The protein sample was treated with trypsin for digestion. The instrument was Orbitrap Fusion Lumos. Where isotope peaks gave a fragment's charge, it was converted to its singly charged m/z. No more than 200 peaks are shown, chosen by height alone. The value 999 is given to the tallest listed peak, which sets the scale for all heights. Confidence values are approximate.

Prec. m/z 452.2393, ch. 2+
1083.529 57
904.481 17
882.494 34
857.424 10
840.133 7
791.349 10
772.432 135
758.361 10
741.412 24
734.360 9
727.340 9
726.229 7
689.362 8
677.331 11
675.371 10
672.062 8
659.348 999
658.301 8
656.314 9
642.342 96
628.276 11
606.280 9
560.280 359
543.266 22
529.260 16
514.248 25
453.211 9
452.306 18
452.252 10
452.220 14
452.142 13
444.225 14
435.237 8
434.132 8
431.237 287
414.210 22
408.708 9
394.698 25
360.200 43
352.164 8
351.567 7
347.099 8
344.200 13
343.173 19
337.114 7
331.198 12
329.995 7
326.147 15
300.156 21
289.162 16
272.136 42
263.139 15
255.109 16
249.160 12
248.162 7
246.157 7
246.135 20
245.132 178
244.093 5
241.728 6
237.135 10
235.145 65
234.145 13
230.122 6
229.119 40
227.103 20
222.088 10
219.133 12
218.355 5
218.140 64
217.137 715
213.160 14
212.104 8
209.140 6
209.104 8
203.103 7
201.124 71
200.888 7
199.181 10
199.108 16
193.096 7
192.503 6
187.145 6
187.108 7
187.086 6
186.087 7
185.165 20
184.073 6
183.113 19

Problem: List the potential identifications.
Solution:
1. MIVEAANR (very strong, 99%)

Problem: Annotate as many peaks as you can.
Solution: 185.165 is int IV-28 | 186.087 is int AN | 201.124 is int VE-28 | 213.160 is int IV | 217.137 is a2 | 218.140 is a2 isotope | 229.119 is int VE | 230.122 is int VE isotope | 245.132 is b2 | 246.135 is b2 isotope | 272.136 is y2-17 | 289.162 is y2 | 300.156 is int VEA | 343.173 is y3-17 | 344.200 is b3 | 360.200 is y3 | 414.210 is y4-17 | 431.237 is y4 | 560.280 is y5 | 659.348 is y6 | 772.432 is y7

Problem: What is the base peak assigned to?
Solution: Ion: y6. m/z: 659.348. Corresponds to the last 6 residues (VEAANR), charge 1+.

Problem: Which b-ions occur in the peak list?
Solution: b2 and b3.

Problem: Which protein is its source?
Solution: Phosphoribosylaminoimidazole carboxylase (ADE2, P21264), residues 17 to 24.